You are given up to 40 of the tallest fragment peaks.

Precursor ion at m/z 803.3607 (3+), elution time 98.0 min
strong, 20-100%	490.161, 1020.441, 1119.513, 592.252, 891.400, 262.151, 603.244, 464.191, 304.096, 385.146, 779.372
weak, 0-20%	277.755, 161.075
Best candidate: [+57.0215]-MDADLSQLQTEVEEAVQEC[+57.0215]R, 40%; another sequence or form, 60%
Measured neutral mass: 2407.060 Da
Identified fragments: 464.191: y3; 592.252: y4; 891.400: y7; 1020.441: y8; 1119.513: y9; 304.096: b2; 490.161: b4; 603.244: b5; 161.075: a1

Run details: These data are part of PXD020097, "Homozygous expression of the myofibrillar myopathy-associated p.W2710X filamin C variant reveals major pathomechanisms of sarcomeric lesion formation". Sample from Mus musculus. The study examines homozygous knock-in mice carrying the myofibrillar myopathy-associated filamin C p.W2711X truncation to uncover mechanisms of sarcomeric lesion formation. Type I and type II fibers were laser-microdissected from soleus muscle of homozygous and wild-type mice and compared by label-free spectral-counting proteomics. Experimental condition: material: soleus muscle fiber sarcoplasm, laser-microdissected; extract: tryptic digest. Proteolysis: trypsin. Spectra were acquired on Q Exactive.